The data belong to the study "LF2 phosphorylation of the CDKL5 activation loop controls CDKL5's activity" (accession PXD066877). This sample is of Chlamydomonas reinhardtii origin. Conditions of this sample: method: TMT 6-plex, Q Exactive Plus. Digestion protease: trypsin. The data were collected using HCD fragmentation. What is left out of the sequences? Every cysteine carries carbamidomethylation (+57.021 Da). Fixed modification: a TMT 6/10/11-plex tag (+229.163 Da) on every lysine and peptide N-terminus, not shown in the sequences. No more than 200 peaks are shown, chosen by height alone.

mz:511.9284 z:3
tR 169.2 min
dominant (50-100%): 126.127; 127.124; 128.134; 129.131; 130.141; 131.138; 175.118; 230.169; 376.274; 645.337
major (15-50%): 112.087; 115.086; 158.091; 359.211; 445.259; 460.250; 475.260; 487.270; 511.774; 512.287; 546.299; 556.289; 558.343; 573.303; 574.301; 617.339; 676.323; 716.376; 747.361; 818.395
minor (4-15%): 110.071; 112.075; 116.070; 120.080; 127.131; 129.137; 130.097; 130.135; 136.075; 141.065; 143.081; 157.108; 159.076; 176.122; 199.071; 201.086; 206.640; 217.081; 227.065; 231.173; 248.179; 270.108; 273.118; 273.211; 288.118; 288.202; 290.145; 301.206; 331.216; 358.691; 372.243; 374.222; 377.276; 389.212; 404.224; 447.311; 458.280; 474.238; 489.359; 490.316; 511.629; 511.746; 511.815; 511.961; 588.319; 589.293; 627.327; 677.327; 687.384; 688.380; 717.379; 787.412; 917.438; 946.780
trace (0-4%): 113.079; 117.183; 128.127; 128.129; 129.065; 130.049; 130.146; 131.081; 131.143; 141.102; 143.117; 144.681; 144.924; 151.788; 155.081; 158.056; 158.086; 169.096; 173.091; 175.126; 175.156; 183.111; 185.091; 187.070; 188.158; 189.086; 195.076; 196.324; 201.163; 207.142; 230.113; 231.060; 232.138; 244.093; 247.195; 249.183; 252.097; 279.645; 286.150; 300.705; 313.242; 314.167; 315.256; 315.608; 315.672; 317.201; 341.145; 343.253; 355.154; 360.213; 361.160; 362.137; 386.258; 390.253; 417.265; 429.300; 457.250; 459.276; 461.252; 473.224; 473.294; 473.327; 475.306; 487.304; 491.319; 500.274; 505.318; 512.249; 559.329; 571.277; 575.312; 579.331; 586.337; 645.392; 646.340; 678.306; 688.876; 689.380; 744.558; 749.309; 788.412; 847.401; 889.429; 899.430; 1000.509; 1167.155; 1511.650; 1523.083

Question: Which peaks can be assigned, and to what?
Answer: imm(R-NH3) (112.09); int AA-CO (115.09); tag reporter (126.13); tag reporter (127.12); tag reporter (127.13); tag reporter (128.13); tag reporter (128.13); tag reporter (128.13); tag reporter (129.13); tag reporter (129.14); tag reporter (130.14); tag reporter (130.14); tag reporter (130.15); int SA-CO (131.08); tag reporter (131.14); tag reporter (131.14); int SA-H2O (141.07); int AA (143.08); y1-H2O+ (157.11); y1-NH3+ (158.09); int SA (159.08); int EA-CO (173.09); y1+ (175.12); y1+ isotope (176.12); int AN[Deamidated] (187.07); int SE-CO (189.09); int SE-H2O (199.07); int EA (201.09); int SE (217.08); int SAA (230.11); intact tag (230.17); intact tag isotope (231.17); int ASE-H2O (270.11); y2-NH3+ (273.12); a1+ (273.21); int ASE (288.12); y2+ (290.15); b1+ (301.21); b2+ (372.24); y3+ (389.21); a3+ (459.28); y4+ (460.25); y4+ isotope (461.25); b3+ (487.27); b4-H2O+ (556.29); y5-H2O+ (571.28); b4+ (574.30); y5+ (589.29); a5+ (617.34); b5-H2O+ (627.33); b5+ (645.34); b5+ isotope (646.34); y6+ (676.32); y6+ isotope (677.33); a6+ (688.38); a6+ isotope (689.38); b6+ (716.38); b6+ isotope (717.38); y7+ (747.36); b7+ (787.41); b7+ isotope (788.41); y8+ (818.40); y9+ (889.43)

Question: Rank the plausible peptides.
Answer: AAN[Deamidated]SAAAASEAVDR, 0.99